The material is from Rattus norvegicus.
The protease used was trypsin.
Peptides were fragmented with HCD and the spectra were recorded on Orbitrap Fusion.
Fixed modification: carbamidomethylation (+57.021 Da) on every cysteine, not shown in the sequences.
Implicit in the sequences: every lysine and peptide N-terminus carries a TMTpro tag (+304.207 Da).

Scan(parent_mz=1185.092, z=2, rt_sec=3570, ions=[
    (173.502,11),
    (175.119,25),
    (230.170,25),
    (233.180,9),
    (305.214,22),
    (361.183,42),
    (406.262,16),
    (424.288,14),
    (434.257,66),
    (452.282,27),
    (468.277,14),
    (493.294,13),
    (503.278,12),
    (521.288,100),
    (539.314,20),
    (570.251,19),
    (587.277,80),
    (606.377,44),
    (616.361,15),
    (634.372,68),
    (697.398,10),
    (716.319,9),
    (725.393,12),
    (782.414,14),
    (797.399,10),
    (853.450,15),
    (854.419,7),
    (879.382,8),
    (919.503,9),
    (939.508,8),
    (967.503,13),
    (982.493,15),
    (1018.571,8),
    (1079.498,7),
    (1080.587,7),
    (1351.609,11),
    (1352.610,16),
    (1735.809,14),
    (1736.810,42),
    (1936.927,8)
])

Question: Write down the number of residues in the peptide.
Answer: 19 residues long.

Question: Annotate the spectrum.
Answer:
175.12  y1
361.18  y3
587.28  y5
716.32  y6
879.38  y7
1079.50  y9
1351.61  y12
1735.81  y16
434.26  b1
521.29  b2
634.37  b3
919.50  b6
1018.57  b7
570.25  y5-NH3
503.28  b2-H2O
616.36  b3-H2O
406.26  a1
493.29  a2
606.38  a3
305.21  tag ion
1352.61  y12 M+1

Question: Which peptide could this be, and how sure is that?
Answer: ESLPSTVSANSLYEPEGER
Confidence: 99%

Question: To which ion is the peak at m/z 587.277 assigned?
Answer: The signal at m/z 587.277 corresponds to y5, namely the last 5 residues (PEGER), charge 1+.

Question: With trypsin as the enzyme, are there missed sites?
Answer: There are none.

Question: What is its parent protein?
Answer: Arf-GAP with coiled-coil, ANK repeat and PH domain-containing protein 2 (Acap2, Q5FVC7), residues 566 to 584; number of other genes with the same peptide: 1.

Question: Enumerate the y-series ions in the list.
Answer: y1, y3, y5, y6, y7, y9, y12 and y16.